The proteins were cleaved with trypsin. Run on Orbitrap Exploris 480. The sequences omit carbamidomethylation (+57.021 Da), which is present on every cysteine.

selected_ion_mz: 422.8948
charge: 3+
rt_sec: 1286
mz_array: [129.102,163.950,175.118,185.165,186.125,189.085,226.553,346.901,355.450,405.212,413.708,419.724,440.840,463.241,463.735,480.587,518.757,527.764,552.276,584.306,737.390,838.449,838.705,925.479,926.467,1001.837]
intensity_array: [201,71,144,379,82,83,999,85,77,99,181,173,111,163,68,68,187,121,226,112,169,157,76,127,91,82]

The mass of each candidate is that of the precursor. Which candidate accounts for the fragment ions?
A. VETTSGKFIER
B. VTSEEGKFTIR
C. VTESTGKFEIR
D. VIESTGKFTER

D; VIESTGKFTER.

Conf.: firm, 99%
Matched peaks:
y(1) 175.118
a(2) 185.165
internal GK 186.125
internal ST 189.085
y(3) 405.212
y(7)++ 419.724
y(8)++ 463.241
y(9)-H2O++ 518.757
y(9)++ 527.764
y(4) 552.276
y(10)++ 584.306
y(6) 737.390
y(7) 838.449
y(8) 925.479